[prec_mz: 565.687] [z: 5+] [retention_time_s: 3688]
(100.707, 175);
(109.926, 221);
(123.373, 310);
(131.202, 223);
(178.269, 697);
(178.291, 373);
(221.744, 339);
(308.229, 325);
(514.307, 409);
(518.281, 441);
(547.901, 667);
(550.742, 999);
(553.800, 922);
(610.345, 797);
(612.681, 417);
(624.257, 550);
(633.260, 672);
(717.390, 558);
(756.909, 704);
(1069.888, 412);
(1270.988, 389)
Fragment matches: 518.281: y8^2; 553.800: y9^2; 610.345: y10^2; 633.260: b12^2; 550.742: b11-18^2; 624.257: b12-18^2
Likeliest peptide: TSGHDHPDVATM[Oxidation]LNILALVYRDQNK
Estimated probability: 60%
Next best: something else [40%]
Precursor neutral mass: 2823.399 Da

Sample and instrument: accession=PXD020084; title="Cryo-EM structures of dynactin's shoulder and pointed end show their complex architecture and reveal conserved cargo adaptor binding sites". The sample under study is from Homo sapiens. Sample conditions: run type: fraction series; material: purified dynactin complex from brain; treatment: BS3 crosslinking; dose: 1.5 mM BS3; time: 2 hours crosslinking at 4 °C; extract: strong cation exchange crosslink enrichment; fraction: SCX fractions 22-23. Digestion enzyme: trypsin. Mass spectrometer: Orbitrap Fusion Lumos.